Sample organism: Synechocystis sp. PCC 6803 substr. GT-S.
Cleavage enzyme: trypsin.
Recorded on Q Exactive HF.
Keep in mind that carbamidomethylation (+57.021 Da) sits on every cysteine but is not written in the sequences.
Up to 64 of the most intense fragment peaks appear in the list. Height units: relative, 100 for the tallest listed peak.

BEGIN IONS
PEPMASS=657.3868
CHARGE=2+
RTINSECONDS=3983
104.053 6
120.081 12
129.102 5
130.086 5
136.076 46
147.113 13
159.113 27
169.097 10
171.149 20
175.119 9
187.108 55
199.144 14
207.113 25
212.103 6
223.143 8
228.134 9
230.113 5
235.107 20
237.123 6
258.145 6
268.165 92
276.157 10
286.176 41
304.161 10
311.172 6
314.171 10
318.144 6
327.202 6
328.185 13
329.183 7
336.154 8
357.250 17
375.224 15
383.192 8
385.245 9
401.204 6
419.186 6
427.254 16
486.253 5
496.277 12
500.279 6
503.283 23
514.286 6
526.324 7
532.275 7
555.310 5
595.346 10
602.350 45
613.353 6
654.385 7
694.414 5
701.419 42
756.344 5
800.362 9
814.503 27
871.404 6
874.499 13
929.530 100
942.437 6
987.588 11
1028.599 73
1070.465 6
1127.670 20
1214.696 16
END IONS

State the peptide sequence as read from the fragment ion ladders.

The precursor ion (m/z 657.3868, charge 2+) has a neutral mass of 1312.759 Da.

y series | from C-terminus | start H2O + H+ (19.018):
y1 147.113: +128.095 = K
y2 276.157: +129.044 = E
y3 375.224: +99.067 = V
y4 503.283: +128.059 = Q
y5 602.350: +99.067 = V
y6 701.419: +99.069 = V
y7 814.503: +113.084 = L/I
y8 929.530: +115.027 = D
y9 1028.599: +99.069 = V
y10 1127.670: +99.071 = V
y11 1214.696: +87.026 = S
Delta mass, final y ion to intact peptide (MH+): 99.07 = V

b series read N-terminus first; origin at a proton (1.007):
b2 187.108: +186.101 = maybe S + V; order not shown
b3 286.176: +99.068 = V
b4 385.245: +99.069 = V
b6 613.353: +228.108 = maybe D + L/I, or E + V, or M + P; order not shown

With a calculated mass of 1312.760 Da, VSVVDLVVQVEK is the matched peptide. The mass differences alone cannot distinguish L from I.

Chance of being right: 99%
Ion assignments: y1-H2O+ at 129.102, y1-NH3+ at 130.086, y1+ at 147.113, a2+ at 159.113, b2-H2O+ at 169.097, VV-CO internal at 171.149, b2+ at 187.108, VV internal at 199.144, VQ internal at 228.134, y2-H2O+ at 258.145, b3-H2O+ at 268.165, y2+ at 276.157, b3+ at 286.176, VVD internal at 314.171, VVQ internal at 327.202, VDL internal at 328.185, a4+ at 357.250, y3+ at 375.224, b4+ at 385.245, SVVD internal at 401.204, VVDL internal at 427.254, y4-NH3+ at 486.253, y4+ at 503.283, b6-H2O+ at 595.346, y5+ at 602.350, b6+ at 613.353, b7-H2O+ at 694.414, y6+ at 701.419, y7+ at 814.503, y8+ at 929.530, y9+ at 1028.599, y10+ at 1127.670, y11+ at 1214.696